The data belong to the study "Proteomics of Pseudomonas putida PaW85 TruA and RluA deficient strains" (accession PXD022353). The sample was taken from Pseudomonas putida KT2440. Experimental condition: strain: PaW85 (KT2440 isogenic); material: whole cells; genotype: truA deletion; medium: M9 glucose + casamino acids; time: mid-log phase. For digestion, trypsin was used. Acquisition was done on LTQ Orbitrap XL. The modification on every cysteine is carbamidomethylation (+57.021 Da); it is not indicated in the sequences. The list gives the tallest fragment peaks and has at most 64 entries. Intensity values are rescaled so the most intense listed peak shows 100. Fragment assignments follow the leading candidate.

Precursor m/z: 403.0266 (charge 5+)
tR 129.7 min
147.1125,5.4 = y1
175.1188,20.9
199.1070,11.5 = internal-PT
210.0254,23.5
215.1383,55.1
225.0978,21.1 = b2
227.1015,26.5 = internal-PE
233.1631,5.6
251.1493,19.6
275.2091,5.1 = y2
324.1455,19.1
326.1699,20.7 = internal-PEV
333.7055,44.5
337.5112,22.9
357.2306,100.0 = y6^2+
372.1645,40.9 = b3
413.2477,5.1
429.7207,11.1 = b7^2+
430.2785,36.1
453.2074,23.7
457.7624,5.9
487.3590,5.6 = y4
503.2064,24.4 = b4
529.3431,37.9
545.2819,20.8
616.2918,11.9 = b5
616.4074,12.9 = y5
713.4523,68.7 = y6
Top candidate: HSFMIKNPTEIPEVLKK
Probability correct: 99%
Modified residues: none
Formula: C92H151N23O25S
Calculated mass: 2010.0972 Da
Precursor mass error: -0.3 ppm
Share of listed intensity explained: 52%
Backbone bonds with an ion: 10 of 16
Protein's organism: Pseudomonas putida
Neutral mass: 2010.097 Da
Stretches of unproven order: H1-S2, K6-N7, P8-I11, V14-L15